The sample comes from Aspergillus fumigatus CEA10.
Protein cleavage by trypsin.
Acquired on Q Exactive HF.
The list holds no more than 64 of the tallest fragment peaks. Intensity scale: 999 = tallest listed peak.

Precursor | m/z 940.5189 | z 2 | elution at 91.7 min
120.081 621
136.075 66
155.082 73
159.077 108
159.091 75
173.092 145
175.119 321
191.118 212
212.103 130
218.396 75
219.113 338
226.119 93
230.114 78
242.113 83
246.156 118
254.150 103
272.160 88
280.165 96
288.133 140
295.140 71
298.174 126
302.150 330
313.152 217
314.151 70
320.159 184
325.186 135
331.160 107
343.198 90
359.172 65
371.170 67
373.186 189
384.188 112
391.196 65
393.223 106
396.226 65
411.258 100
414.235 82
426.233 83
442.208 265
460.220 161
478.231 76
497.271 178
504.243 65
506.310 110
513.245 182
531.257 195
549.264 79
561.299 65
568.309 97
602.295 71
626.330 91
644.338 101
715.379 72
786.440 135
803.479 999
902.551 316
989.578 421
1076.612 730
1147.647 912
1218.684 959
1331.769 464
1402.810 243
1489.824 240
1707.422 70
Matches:
1. FATASALAASSVPSLLFAR - 0.99
PTMs: none | Chemical formula: C86H138N22O25 | Theoretical neutral mass: 1879.0203 Da | Matched intensity: 79% | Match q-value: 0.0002 | Protein: Large ribosomal subunit protein uL4 C-terminal domain-containing protein (KXV57_006078, A0A229XRB6) | Protein positions: 121-139 | Taxon: Aspergillus fumigatus | Precursor neutral mass: 1879.023 Da
Ions assigned:
120.081 621 imm. F
136.075 66 unassigned
155.082 73 internal-AT-H2O
159.077 108 internal-AS
159.091 75 unassigned
173.092 145 internal-AT
175.119 321 y(1)
191.118 212 a(2)
212.103 130 internal-ASA-H2O
218.396 75 unassigned
219.113 338 b(2)
226.119 93 unassigned
230.114 78 internal-ASA
242.113 83 unassigned
246.156 118 y(2)
254.150 103 internal-SAL-H2O
272.160 88 internal-SAL
280.165 96 internal-PSL-H2O
288.133 140 unassigned
295.140 71 unassigned
298.174 126 internal-PSL
302.150 330 b(3)-H2O
313.152 217 unassigned
314.151 70 unassigned
320.159 184 b(3)
325.186 135 unassigned
331.160 107 internal-ATAS
343.198 90 internal-ASAL
359.172 65 unassigned
371.170 67 unassigned
373.186 189 b(4)-H2O
384.188 112 unassigned
391.196 65 b(4)
393.223 106 y(3)
396.226 65 unassigned
411.258 100 internal-PSLL
414.235 82 unassigned
426.233 83 unassigned
442.208 265 unassigned
460.220 161 b(5)-H2O
478.231 76 b(5)
497.271 178 unassigned
504.243 65 unassigned
506.310 110 y(4)
513.245 182 unassigned
531.257 195 b(6)-H2O
549.264 79 b(6)
561.299 65 unassigned
568.309 97 unassigned
602.295 71 unassigned
626.330 91 unassigned
644.338 101 b(7)-H2O
715.379 72 b(8)-H2O
786.440 135 y(7)-NH3
803.479 999 y(7)
902.551 316 y(8)
989.578 421 y(9)
1076.612 730 y(10)
1147.647 912 y(11)
1218.684 959 y(12)
1331.769 464 y(13)
1402.810 243 y(14)
1489.824 240 y(15)
1707.422 70 unassigned